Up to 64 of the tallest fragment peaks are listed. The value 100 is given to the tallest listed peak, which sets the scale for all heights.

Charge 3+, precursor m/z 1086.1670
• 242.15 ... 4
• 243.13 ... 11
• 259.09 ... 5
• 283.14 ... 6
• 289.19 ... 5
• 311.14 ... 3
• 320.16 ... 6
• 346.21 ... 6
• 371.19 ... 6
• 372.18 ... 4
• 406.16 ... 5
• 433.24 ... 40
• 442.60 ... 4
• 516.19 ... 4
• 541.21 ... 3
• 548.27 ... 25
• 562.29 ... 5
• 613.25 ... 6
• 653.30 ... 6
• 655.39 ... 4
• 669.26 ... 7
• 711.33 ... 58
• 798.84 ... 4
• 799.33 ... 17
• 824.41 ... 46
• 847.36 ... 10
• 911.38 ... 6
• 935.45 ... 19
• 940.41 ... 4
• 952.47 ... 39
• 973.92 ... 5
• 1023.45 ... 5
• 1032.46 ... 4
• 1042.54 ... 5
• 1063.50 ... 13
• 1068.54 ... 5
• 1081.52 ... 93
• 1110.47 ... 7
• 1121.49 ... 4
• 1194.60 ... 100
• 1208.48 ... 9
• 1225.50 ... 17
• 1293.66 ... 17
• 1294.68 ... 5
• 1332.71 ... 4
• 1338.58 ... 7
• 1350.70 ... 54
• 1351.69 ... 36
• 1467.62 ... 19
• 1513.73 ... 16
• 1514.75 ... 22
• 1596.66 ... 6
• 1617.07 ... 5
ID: NC(+47.98)LHGLTHDADLEEFYGVLEQLYDSGAAK (prob. 85%)
Elemental formula: C141H210N36O51S
Theoretical neutral mass: 3255.4666 Da
Share of listed intensity explained: 78%
Bonds covered: 17 of 28
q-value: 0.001
From protein: Calpain catalytic domain-containing protein (SMACR_04079, A0A8S8ZMG9)
Residues: 108-136
Order not shown by the fragments: N1-H4, G5-A10, F15-Y16, A27-K29
Interpreted peaks: 1194.60 y_11+, 1081.52 y_10+, 711.33 y_7+, 1350.70 y_13+, 824.41 y_8+, 433.24 y_5+, 952.47 y_9+, 548.27 y_6+, 1467.62 b_13+, 935.45 y_9-NH3+, 1225.50 b_11+, 1293.66 y_12+, 1063.50 y_10-H2O+, 243.13 LE internal, 1110.47 b_10+, 1338.58 b_12+, 669.26 b_6-NH3+, 346.21 y_4+, 283.14 FY-CO internal, 320.16 YGV internal, 371.19 LEQ internal, 1596.66 b_14+, 613.25 b_11++, 289.19 y_3+, 259.09 EE internal, 406.16 EEF internal, 372.18 LEE internal, 242.15 QL internal, 798.84 b_14++, 516.19 b_4+, 311.14 FY internal

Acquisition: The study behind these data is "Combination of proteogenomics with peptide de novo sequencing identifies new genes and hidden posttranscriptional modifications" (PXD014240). The material is from Sordaria macrospora. Recorded for this sample: strain: R19027 (wild type); genotype: wild type; genome: PRJNA391581; material: mycelium; time: 7 days; medium: BMM liquid medium; method: trypsin digestion, pH 8. The peptides come from proteins digested with trypsin.